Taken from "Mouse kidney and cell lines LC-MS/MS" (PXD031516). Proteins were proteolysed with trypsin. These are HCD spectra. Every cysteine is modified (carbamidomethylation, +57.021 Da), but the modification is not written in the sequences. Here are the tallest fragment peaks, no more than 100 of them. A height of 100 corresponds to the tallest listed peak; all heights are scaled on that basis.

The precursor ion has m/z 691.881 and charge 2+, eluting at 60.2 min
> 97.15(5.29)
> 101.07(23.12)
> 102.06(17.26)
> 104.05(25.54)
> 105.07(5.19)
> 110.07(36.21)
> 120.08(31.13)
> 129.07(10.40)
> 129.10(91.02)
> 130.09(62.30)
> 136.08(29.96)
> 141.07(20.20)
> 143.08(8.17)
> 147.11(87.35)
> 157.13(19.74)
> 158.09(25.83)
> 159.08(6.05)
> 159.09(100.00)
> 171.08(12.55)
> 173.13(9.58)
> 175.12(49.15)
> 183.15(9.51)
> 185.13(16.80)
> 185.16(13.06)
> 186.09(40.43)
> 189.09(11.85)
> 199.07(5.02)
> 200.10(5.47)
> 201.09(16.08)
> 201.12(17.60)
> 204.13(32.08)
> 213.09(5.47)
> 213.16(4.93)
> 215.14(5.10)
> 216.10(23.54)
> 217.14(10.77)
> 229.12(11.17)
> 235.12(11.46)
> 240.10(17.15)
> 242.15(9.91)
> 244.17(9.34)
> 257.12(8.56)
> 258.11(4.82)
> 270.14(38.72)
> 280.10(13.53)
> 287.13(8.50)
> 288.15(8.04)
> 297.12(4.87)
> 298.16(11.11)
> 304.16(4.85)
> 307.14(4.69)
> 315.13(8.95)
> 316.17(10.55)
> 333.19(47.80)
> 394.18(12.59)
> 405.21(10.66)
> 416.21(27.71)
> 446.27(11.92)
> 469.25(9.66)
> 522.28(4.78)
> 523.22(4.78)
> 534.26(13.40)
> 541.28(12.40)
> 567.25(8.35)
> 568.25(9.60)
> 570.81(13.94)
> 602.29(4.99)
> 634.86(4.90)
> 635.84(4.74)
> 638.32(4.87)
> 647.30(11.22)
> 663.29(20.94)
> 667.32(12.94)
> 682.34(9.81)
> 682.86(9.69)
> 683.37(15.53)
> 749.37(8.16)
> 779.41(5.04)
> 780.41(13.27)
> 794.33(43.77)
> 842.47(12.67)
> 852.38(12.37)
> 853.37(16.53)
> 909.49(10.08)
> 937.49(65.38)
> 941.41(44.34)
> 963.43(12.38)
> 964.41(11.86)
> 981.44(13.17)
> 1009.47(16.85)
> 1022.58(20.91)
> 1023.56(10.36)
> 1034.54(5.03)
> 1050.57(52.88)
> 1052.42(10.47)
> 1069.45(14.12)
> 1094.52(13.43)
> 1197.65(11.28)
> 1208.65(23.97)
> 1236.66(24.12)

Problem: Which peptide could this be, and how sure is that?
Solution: NAAQRPLGELWK, probability 99%

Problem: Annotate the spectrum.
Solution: 101.07 (imm Q); 102.06 (imm E); 129.10 (y1-H2O); 130.09 (y1-NH3); 147.11 (y1); 158.09 (a2); 159.09 (imm W); 186.09 (b2); 240.10 (b3-NH3); 257.12 (b3); 316.17 (y2-NH3); 333.19 (y2); 446.27 (y3); 469.25 (b9²⁺); 541.28 (b5); 634.86 (y11²⁺); 683.37 (p-NH3²⁺); 842.47 (y7); 909.49 (a9); 937.49 (b9); 1050.57 (b10); 1208.65 (a11); 1236.66 (b11)
Apparently also in the isolation window: STVLQSELESCK [z=2] - 189.09 (b2); 288.15 (b3); 307.14 (y2); 394.18 (y3); 523.22 (y4); 852.38 (y7)